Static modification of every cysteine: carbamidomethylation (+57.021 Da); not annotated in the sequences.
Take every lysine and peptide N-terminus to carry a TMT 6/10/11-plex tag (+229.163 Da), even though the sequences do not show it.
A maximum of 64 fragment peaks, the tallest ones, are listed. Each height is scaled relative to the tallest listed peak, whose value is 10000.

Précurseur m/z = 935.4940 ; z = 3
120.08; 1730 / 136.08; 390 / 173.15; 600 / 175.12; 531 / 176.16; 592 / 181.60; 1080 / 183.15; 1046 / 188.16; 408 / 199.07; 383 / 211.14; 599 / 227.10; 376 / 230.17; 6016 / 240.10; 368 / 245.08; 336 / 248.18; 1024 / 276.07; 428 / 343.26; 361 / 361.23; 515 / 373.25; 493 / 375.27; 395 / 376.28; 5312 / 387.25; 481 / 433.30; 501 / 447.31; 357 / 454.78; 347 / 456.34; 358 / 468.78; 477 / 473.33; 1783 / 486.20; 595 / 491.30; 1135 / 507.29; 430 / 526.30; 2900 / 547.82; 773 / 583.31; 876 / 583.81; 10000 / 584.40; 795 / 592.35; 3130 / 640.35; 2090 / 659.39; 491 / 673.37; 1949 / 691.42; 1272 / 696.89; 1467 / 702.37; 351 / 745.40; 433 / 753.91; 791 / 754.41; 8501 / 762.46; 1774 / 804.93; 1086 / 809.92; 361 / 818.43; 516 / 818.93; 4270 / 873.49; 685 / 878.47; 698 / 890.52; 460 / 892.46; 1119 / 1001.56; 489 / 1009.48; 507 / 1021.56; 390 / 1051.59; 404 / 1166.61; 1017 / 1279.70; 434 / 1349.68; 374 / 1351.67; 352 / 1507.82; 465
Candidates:
1. GKEYDDLLDEFMQAVTDK - secure, 99%
Molecular formula: C116[13C]12H201N24[15N]3O40S | Calculated monoisotopic mass: 2803.4558 Da | Precursor mass error: +1.5 ppm | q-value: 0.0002 | Residues whose order the peaks leave open: G1-E3
What each peak is: imm. F = 120.08; imm. Y = 136.08; whole tag = 230.17; internal-DE = 245.08; y(1) = 376.28; b(3) 2+ = 387.25; b(4) 2+ = 468.78; y(2) = 491.30; b(5) 2+ = 526.30; b(6) 2+ = 583.81; y(3) = 592.35; b(7) 2+ = 640.35; y(4) = 691.42; b(8) 2+ = 696.89; b(9)-H2O 2+ = 745.40; b(9) 2+ = 754.41; y(5) = 762.46; b(10)-H2O 2+ = 809.92; b(10) 2+ = 818.93; y(6)-NH3 = 873.49; y(6) = 890.52; b(11) 2+ = 892.46; y(7) = 1021.56; b(5) = 1051.59; b(6) = 1166.61; b(7) = 1279.70; b(9) = 1507.82

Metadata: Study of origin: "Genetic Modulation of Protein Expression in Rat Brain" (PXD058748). Sample from Rattus norvegicus. Whole brain lysed in urea, Lys-C and trypsin digestion, 11-plex or 16-plex TMT labelling, offline basic reversed-phase fractionation, acidic LC-MS/MS on Orbitrap Fusion. The enzyme used for digestion was trypsin. Peptides were fragmented with HCD and the spectra were recorded on Orbitrap Fusion.